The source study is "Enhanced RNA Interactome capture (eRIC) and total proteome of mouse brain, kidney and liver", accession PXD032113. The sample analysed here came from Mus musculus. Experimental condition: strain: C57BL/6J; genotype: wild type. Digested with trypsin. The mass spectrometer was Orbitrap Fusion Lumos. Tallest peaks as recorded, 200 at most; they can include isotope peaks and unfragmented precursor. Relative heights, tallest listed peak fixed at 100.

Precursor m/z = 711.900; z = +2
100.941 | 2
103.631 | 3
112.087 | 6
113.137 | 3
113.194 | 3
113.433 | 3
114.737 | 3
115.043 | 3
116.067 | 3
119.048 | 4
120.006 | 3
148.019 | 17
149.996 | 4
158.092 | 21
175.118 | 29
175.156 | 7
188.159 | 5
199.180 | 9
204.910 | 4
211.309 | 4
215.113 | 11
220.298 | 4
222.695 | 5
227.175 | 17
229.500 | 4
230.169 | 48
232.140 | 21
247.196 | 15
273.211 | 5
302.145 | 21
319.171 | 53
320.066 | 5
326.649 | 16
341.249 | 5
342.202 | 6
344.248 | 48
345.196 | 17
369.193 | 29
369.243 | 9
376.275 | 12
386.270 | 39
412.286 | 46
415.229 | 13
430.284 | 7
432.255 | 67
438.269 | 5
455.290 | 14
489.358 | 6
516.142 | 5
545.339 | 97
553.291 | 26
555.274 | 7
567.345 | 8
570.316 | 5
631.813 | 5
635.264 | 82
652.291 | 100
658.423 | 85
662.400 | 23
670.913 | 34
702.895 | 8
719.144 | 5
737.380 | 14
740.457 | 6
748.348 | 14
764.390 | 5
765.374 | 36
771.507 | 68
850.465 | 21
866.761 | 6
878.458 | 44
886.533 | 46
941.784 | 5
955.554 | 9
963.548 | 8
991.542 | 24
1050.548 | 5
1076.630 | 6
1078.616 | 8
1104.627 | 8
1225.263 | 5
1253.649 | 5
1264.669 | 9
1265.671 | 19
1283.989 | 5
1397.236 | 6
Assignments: 112.087 is immonium R-NH3; 158.092 is y1-NH3; 175.118 is y1; 199.180 is int(II-CO); 215.113 is y2-NH3; 227.175 is int(II); 230.169 is cleaved tag; 232.140 is y2; 302.145 is y3-NH3; 319.171 is y3; 342.202 is int(DII); 386.270 is b1; 415.229 is y4-NH3; 432.255 is y4; 545.339 is y5; 635.264 is b3-NH3; 652.291 is b3; 658.423 is y6; 702.895 is prec-H2O²⁺; 737.380 is a4; 748.348 is b4-NH3; 765.374 is b4; 771.507 is y7; 850.465 is a5; 878.458 is b5; 886.533 is y8; 963.548 is a6; 991.542 is b6; 1076.630 is a7; 1104.627 is b7
Ranked matches:
- [TMT6plex]-RC[Trioxidation]DIIIISGR | highly likely
Molecular formula: C56[13C]4H108N17[15N]O19S; Calculated monoisotopic mass: 1421.7863 Da; Backbone bonds with an ion: 9 of 9; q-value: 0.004; From protein: Vigilin (Hdlbp, Q8VDJ3); Position in protein: 947-956; Protein's organism: Mus musculus; Order taken from the database: none